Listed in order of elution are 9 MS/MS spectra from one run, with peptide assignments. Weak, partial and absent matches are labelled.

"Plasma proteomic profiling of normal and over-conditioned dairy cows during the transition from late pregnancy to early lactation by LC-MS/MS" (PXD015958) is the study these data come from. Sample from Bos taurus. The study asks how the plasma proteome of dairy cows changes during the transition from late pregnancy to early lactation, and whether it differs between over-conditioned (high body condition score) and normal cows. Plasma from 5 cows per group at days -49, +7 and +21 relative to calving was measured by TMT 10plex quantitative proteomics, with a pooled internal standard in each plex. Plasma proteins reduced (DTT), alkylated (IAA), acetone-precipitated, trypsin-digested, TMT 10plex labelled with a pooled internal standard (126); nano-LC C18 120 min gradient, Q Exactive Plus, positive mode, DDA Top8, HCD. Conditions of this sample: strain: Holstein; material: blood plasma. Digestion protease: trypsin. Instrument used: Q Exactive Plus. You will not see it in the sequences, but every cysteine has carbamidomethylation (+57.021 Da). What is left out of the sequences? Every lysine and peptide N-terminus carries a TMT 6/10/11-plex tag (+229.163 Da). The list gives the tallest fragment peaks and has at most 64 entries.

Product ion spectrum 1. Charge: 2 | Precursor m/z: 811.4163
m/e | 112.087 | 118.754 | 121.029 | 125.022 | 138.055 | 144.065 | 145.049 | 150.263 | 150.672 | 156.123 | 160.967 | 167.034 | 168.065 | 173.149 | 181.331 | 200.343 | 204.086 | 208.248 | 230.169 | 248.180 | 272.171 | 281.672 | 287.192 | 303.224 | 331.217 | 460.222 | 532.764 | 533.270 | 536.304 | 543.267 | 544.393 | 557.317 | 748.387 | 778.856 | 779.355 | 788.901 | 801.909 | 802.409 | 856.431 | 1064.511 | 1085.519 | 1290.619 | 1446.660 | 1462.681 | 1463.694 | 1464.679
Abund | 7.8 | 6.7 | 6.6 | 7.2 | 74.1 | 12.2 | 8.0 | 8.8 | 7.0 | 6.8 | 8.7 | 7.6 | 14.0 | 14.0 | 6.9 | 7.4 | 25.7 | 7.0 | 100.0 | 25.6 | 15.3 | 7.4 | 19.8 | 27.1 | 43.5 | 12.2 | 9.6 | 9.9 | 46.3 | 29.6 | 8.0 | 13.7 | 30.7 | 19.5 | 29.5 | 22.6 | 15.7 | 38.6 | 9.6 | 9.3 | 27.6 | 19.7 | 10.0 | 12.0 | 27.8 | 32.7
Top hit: TPECRPDCK isolated at M+1, very likely, 90%
Molecular formula: C61[13C]8H115N17[15N]2O21S2
Calculated mass: 1619.8165 Da
Cleavages seen: 4 of 8
Source protein: C4b-binding protein alpha chain (C4BPA, Q28065)
Annotation: immonium R-NH3 112.087, intact tag 230.169, a1 303.224, b1 331.217, y6++ 532.764, y6++ iso1 533.270, y2 536.304, b7++ 543.267, b3 557.317, y4 748.387, parent-H2O++ 801.909, parent-NH3++ 802.409, b5-NH3 856.431, y6 1064.511, b7 1085.519, y8 1290.619

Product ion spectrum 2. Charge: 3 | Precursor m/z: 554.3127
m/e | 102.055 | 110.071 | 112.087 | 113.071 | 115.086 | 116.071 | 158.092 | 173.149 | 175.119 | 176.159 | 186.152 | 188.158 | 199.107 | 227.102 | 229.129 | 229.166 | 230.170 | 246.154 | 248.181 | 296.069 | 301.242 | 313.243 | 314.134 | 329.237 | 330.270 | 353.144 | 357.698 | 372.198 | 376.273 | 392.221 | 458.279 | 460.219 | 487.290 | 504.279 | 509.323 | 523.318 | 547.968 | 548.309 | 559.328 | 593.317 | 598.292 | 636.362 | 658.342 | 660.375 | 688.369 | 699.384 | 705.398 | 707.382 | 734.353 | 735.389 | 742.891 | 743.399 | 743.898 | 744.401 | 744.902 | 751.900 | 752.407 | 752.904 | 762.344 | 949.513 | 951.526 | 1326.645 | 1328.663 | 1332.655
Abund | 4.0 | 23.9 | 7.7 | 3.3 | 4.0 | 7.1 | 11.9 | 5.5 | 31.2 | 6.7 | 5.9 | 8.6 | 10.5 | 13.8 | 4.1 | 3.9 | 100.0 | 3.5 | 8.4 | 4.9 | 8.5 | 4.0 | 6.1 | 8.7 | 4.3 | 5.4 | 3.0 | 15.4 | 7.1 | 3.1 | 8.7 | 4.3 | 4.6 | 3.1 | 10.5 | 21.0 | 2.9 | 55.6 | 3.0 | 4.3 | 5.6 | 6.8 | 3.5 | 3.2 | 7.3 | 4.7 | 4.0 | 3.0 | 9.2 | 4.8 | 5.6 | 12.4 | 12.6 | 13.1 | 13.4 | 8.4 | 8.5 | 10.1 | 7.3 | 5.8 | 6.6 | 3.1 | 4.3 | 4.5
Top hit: VETEKP[Oxidation]EQAR, toss-up, 55%
Annotation: immonium E 102.055, immonium R-NH3 112.087, y1-NH3 158.092, y1 175.119, y2-NH3 229.129, intact tag 230.170, y2 246.154, a1 301.242, b1 329.237, b2 458.279, y6++ 487.290, b5++ 523.318, parent-H2O+++ 548.309, b3 559.328, y8-H2O++ 593.317, y5-H2O 598.292, y9-NH3++ 658.342, a4 660.375, b4 688.369, b8-H2O++ 699.384, b9-NH3++ 735.389, b9++ 743.898, b9++ iso1 744.401, b9++ iso2 744.902

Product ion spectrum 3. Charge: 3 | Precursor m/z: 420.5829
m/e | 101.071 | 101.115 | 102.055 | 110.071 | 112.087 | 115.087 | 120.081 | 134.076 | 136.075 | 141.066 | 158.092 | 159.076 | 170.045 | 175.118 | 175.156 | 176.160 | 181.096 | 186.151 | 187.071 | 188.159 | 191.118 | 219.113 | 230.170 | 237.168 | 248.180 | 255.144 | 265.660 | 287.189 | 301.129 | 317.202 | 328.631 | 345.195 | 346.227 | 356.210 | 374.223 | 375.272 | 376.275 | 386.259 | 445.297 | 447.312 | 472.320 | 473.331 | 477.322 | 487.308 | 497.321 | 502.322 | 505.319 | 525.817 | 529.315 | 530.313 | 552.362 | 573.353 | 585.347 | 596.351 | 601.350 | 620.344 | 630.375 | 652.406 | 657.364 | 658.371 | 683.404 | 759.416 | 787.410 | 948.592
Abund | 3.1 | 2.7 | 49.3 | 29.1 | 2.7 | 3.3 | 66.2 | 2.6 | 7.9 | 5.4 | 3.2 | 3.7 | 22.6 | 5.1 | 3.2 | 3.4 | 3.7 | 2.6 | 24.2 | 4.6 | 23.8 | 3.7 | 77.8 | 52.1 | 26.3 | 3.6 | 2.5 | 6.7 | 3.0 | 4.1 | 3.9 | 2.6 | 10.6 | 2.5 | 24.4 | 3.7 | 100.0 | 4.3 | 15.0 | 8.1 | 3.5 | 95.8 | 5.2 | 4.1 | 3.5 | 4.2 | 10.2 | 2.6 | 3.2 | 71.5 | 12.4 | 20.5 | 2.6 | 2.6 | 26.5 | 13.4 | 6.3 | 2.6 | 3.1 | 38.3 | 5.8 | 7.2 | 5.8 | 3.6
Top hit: GSVGAGEPK, near certain, 99%
Molecular formula: C49[13C]8H96N12[15N]2O17
Calculated mass: 1258.7287 Da
Cleavages seen: 7 of 8
Source protein: Transthyretin (TTR, O46375)
Termini: one end was not made by the enzyme
Annotation: immonium E 102.055, internal GE-CO 159.076, internal GE 187.071, intact tag 230.170, y2++ 237.168, b1 287.189, a2 346.227, b2-H2O 356.210, b2 374.223, y1 376.275, a3 445.297, y2 473.331, a4 502.322, b4 530.313, a5 573.353, y3-NH3 585.347, b5 601.350, a6 630.375, b6 658.371, a7 759.416, b7 787.410

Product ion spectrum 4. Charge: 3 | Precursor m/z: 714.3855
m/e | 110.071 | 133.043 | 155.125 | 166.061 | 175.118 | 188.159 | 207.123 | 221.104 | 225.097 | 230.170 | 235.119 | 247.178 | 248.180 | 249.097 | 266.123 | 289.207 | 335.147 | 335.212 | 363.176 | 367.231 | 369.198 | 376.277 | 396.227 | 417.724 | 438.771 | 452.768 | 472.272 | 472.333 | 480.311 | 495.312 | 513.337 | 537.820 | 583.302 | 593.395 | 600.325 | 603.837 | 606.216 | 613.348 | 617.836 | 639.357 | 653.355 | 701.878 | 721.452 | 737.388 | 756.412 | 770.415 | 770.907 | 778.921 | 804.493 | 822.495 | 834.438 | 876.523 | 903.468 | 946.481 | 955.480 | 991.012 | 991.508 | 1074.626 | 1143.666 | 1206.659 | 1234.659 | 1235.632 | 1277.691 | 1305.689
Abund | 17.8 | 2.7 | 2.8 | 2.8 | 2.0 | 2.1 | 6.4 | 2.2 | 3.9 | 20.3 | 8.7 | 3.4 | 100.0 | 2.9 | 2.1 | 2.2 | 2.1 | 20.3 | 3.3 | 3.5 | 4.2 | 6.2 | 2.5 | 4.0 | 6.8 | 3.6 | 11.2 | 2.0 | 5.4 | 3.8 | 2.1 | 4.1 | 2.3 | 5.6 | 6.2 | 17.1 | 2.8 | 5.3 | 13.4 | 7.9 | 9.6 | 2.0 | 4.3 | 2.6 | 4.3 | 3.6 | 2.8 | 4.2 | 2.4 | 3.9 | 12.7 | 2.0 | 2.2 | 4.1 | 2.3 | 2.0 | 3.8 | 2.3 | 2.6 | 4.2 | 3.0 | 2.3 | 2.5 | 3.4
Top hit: no confident match

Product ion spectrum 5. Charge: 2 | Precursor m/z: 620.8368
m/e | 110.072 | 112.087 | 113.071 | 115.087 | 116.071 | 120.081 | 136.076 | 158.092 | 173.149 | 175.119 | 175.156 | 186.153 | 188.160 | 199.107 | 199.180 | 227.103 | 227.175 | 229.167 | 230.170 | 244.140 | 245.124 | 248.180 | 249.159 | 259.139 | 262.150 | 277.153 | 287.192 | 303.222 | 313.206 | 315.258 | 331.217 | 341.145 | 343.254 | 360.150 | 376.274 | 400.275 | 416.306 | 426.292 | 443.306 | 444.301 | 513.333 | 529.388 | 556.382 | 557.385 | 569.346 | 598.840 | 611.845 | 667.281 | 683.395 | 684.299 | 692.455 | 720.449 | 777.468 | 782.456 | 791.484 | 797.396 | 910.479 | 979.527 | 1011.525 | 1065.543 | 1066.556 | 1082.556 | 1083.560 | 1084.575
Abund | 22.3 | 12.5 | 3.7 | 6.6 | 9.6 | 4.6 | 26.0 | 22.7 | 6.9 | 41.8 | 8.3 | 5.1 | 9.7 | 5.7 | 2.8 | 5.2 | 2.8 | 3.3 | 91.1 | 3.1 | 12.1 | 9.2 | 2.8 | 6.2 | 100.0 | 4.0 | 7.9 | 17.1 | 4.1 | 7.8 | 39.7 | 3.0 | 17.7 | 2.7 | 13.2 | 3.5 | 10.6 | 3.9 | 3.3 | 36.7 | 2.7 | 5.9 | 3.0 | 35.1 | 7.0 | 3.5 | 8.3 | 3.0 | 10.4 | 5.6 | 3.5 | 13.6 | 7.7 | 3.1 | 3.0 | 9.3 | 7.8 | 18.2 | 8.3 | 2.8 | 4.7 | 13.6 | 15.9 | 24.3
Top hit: TIIYGDSSR, toss-up, 55%; or TLIYGSDSR, long shot, 10%; or TLIYGDSSR, long shot, 5%
Annotation, assuming the first: immonium R-NH3 112.087, immonium Y 136.076, y1-NH3 158.092, y1 175.119, internal II-CO 199.180, internal II 227.175, intact tag 230.170, y2-H2O 244.140, y2-NH3 245.124, internal IY-CO 249.159, y2 262.150, internal IY 277.153, a1 303.222, b1 331.217, a2 416.306, b2-H2O 426.292, b2 444.301, a3 529.388, b3 557.385, y6 684.299, a4 692.455, b4 720.449, b5 777.468, b7 979.527, b8 1066.556

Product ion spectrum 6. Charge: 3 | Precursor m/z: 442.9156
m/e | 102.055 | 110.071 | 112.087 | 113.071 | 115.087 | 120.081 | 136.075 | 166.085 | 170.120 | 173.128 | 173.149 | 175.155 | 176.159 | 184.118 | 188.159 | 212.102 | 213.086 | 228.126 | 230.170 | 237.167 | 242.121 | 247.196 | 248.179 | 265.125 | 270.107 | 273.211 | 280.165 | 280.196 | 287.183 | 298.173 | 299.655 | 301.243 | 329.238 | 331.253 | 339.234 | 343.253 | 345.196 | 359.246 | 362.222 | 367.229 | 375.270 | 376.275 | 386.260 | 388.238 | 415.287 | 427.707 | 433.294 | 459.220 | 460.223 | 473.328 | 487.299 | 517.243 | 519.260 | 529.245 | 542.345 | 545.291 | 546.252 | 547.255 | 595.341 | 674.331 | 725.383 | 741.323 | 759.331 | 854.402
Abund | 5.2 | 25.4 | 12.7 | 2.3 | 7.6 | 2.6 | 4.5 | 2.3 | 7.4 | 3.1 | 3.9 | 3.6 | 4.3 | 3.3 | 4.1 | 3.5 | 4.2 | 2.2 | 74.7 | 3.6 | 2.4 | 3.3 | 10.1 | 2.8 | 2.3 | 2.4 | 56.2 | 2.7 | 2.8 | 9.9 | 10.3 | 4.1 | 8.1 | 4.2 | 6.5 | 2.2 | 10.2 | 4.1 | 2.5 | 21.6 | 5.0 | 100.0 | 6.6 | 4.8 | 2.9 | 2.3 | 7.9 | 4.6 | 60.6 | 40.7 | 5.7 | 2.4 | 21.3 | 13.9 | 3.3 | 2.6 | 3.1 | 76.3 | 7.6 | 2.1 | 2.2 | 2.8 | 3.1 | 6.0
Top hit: unidentified

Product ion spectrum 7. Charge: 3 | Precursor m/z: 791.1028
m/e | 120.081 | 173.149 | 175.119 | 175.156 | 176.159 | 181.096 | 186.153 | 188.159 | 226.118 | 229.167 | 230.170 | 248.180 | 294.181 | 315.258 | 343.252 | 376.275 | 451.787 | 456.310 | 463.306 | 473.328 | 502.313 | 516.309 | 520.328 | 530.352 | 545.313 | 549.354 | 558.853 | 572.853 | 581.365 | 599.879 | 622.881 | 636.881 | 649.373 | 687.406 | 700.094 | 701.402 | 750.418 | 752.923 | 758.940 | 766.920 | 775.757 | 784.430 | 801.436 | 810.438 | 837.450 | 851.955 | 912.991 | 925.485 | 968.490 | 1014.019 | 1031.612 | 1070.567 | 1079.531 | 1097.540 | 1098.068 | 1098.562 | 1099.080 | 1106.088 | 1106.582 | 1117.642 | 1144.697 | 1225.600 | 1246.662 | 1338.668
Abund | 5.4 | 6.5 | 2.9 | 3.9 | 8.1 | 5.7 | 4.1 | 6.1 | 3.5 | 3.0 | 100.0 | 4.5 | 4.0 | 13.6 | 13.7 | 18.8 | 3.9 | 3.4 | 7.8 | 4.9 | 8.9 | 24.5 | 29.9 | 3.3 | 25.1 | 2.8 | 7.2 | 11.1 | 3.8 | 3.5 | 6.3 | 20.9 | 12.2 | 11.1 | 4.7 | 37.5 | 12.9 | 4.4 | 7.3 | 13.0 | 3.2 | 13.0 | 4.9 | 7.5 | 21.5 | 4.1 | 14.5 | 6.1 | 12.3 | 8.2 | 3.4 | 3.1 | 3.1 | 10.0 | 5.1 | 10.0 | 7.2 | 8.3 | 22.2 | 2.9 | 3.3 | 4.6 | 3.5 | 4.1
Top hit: EVEERHSELEKLQER isolated at M+2, long shot, 25%
Annotation: y1 175.119, intact tag 230.170, y5++ 451.787, y6++ 516.309, y4 545.313, y7++ 572.853, parent-H2O+++ 784.430, b11++ 912.991, y6 1031.612, b7-NH3 1079.531, b14++ 1098.068, b14++ iso1 1098.562, y7 1144.697, b8 1225.600, b9 1338.668

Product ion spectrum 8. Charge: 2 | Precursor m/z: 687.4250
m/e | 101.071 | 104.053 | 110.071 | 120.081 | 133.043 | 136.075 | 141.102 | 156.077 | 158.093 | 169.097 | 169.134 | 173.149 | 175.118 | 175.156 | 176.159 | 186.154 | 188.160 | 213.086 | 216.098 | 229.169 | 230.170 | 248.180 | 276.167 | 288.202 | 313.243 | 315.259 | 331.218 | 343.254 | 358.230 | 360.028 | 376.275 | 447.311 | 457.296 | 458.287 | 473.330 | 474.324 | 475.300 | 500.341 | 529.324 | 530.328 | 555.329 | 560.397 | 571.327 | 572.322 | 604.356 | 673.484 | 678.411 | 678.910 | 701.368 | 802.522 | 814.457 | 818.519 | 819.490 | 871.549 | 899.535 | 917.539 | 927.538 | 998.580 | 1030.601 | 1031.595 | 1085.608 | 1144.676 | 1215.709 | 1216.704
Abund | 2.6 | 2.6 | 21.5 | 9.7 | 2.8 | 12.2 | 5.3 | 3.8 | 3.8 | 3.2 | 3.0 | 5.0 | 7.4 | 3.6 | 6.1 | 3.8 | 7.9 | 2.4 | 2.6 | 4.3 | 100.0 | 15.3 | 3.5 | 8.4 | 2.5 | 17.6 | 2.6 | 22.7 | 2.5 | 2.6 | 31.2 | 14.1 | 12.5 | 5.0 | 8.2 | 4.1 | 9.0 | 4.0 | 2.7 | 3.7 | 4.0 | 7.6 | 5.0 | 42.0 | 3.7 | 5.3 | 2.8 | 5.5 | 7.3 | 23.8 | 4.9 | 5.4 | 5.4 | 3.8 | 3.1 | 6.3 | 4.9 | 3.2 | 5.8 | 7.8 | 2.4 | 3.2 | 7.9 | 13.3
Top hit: LNN[Deamidated]ELLAK, near certain, 99%
Molecular formula: C56[13C]8H110N12[15N]2O18
Calculated mass: 1372.8332 Da
Cleavages seen: 7 of 7
Source protein: Alpha-1-antiproteinase (SERPINA1, P34955)
Annotation: intact tag 230.170, a1 315.259, b1 343.254, y1 376.275, y2 447.311, b2 457.296, y3 560.397, b3 572.322, y4 673.484, parent-H2O++ 678.411, parent-NH3++ 678.910, b4 701.368, y5 802.522, b5 814.457, y6-H2O 899.535, y6 917.539, b6 927.538, b7 998.580, y7 1031.595

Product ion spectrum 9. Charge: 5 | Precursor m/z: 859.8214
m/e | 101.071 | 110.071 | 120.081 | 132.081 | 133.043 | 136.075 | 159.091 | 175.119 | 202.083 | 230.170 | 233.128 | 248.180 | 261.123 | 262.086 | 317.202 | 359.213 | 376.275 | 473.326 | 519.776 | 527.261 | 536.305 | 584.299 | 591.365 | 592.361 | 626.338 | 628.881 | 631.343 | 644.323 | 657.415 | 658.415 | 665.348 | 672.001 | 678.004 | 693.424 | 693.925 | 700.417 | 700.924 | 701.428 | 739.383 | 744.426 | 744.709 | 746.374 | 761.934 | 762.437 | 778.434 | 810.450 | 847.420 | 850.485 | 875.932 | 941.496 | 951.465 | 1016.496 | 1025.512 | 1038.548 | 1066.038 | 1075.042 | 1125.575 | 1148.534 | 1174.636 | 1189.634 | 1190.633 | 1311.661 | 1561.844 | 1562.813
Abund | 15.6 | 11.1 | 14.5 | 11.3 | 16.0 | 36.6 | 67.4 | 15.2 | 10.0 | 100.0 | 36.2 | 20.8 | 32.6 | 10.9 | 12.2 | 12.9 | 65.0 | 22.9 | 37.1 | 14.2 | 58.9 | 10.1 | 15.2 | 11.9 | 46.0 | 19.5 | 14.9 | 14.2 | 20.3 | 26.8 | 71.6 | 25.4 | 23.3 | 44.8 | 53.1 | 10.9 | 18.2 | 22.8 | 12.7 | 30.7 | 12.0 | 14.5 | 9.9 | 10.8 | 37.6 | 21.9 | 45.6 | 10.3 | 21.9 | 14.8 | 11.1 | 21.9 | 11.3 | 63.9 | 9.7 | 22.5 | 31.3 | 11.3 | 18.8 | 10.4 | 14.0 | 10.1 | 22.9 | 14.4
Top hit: CHFGYKPETDGPTTVTCQSNLEWSPYIECK isolated at M+3, very likely, 90%; or CHFGYKPETDGPTTVTCQSN[Deamidated]LEWSPYIECK isolated at M+2, long shot, 5%
Molecular formula: C181[13C]12H290N43[15N]3O58S3
Calculated mass: 4291.0633 Da
Cleavages seen: 16 of 29
Source protein: C4b-binding protein alpha chain (C4BPA, Q28065)
Annotation, assuming the first: immonium Q 101.071, immonium H 110.071, immonium F 120.081, immonium C(cam) 133.043, immonium Y 136.075, immonium W 159.091, internal SN 202.083, intact tag 230.170, internal PY-CO 233.128, internal PY 261.123, internal TC 262.086, y1 376.275, y6++ 519.776, b2 527.261, y2 536.305, b11+++ 584.299, b6++ 626.338, y3 665.348, b8++ 739.383, y4 778.434, b10++ 847.420, b11++ 875.932, y5 941.496, b21+++ 951.465, b14-H2O++ 1016.496, b14++ 1025.512, y6 1038.548, b15-H2O++ 1066.038, b15++ 1075.042, y7 1125.575, y8 1311.661